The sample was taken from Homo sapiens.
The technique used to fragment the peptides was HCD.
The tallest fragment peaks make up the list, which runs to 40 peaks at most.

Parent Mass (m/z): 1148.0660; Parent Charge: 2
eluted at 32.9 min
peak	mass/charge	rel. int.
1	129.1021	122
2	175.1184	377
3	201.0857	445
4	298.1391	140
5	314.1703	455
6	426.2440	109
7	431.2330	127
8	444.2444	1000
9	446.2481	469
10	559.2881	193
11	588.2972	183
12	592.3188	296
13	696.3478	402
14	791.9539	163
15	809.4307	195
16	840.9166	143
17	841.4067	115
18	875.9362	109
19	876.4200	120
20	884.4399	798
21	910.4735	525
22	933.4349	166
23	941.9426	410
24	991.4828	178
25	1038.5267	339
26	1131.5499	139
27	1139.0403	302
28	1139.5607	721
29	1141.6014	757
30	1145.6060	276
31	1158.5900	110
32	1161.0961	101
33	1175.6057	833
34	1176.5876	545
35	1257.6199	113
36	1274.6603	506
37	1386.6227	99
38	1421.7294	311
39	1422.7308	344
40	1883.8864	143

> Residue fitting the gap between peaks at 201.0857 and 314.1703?
Observed difference: 113.0846. Matching residue: leucine or isoleucine (L/I). Residue mass: 113.0841.

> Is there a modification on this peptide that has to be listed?
Yes, modified as follows: deamidation on N5 and carbamidomethylation on C7.

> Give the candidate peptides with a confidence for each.
EAIVN[Deamidated]SC[Carbamidomethyl]VFVHQTLHQANAR
Assignment confidence: 0.99

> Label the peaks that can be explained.
y10 (1175.6057); y15^2 (884.4399); precursor-NH3^2 (1139.5607); y8 (910.4735); y11 (1274.6603); b3 (314.1703); b2 (201.0857); y16^2 (941.9426); y6 (696.3478); y1 (175.1184); y12 isotope (1422.7308); y9 (1038.5267); y12 (1421.7294); precursor-H2O^2 (1139.0403); y7 (809.4307); y5 (559.2881); y10^2 (588.2972); y17^2 (991.4828); y16-NH3^2 (933.4349); y14^2 (840.9166); y4 (431.2330); y11-NH3 (1257.6199); y10-NH3 (1158.5900); y15-NH3^2 (875.9362)

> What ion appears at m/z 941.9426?
That's y16^2 at m/z 941.9426, in other words the last 16 residues (NSCVFVHQTLHQANAR), charge 2+.

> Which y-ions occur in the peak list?
y1, y4, y5, y6, y7, y8, y9, y10, y11, y12, y14, y15, y16 and y17.

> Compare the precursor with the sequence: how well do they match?
The deviation from the calculated m/z of 1148.0686 is -2.2 ppm.